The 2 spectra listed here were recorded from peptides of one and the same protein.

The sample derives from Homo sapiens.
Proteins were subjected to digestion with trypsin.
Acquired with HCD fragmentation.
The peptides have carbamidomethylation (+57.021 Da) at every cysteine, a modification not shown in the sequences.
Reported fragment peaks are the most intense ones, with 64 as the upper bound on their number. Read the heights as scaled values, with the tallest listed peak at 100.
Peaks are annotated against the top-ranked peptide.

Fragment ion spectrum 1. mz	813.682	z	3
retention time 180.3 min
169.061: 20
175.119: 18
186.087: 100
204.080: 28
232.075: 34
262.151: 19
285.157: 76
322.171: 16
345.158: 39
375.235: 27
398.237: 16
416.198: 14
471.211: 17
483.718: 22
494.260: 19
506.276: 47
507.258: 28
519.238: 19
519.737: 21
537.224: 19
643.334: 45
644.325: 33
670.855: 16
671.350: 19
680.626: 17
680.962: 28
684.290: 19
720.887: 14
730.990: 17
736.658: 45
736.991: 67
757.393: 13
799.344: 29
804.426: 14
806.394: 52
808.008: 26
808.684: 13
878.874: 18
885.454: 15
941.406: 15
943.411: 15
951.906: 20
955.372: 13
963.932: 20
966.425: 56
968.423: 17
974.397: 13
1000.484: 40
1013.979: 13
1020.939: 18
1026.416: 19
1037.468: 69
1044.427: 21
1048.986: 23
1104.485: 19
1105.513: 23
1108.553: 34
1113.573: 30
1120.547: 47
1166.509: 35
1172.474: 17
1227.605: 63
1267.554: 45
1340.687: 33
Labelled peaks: 175.12 (y1), 262.15 (y2), 375.24 (y3), 506.28 (y4), 643.33 (y5), 322.17 (y5++), 806.39 (y6), 966.43 (y7), 483.72 (y7++), 1037.47 (y8), 519.24 (y8++), 1166.51 (y9), 1267.55 (y10), 951.91 (y16++), 1104.49 (y19++), 736.66 (y19+++), 232.08 (b2), 537.22 (b5), 684.29 (b6), 1044.43 (b10), 1172.47 (b11), 955.37 (b9-H2O), 1026.42 (b10-H2O), 204.08 (a2), 808.01 (precursor-NH3+++), 519.74 (y8++ isotope), 736.99 (y19+++ isotope)
Candidate sequences:
#1 [Carbamyl]-GMPAHFSDSAQTEACYHMLSR	high
Apparently also in the isolation window: GQVINLDQLHSSWK, charge 2, m/z 812.92; its peaks: 186.09 (b2), 285.16 (b3), 398.24 (b4), 507.26 (y4), 885.45 (y7), 1000.48 (y8), 1113.57 (y9), 1227.61 (y10), 1340.69 (y11)

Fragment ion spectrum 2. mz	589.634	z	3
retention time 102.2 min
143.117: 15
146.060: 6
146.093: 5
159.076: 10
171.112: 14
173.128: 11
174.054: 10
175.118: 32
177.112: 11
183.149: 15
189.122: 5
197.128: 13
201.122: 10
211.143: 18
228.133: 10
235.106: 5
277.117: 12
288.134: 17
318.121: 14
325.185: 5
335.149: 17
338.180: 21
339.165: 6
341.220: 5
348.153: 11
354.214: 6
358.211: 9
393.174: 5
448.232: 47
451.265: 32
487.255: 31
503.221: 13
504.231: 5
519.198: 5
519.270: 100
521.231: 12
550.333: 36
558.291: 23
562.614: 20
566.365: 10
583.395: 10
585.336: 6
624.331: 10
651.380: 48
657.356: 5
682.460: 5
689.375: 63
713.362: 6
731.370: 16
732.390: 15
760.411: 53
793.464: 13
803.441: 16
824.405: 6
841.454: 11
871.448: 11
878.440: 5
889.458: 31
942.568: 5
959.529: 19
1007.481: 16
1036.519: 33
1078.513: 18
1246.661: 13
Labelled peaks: 175.12 (y1), 335.15 (y2), 448.23 (y3), 519.27 (y4), 689.38 (y6), 760.41 (y7), 889.46 (y8), 1036.52 (y9), 1246.66 (y11), 159.08 (b2), 393.17 (b4), 521.23 (b5), 731.37 (b7), 878.44 (b8), 1007.48 (b9), 1078.51 (b10), 318.12 (y2-NH3), 288.13 (b3-H2O), 503.22 (b5-H2O), 713.36 (b7-H2O), 143.12 (internal-AV-CO), 171.11 (internal-AV), 183.15 (internal-PL-CO), 211.14 (internal-PL), 235.11 (internal-SF), 277.12 (internal-FQ[Deamidated]), 348.15 (internal-FQ[Deamidated]A), 358.21 (internal-PLF), 487.26 (internal-PLFQ[Deamidated]), 558.29 (internal-PLFQ[Deamidated]A), 657.36 (internal-PLFQ[Deamidated]AV)
Candidate sequences:
#1 ASFSQPLFQ[Deamidated]AVAAICR	high

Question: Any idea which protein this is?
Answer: Fermitin family homolog 3 (FERMT3, Q86UX7).

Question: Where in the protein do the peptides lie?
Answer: ASFSQPLFQAVAAICR (114-129), GMPAHFSDSAQTEACYHMLSR (180-200).

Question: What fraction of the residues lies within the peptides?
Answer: That is 37 of 667 residues, so 6%.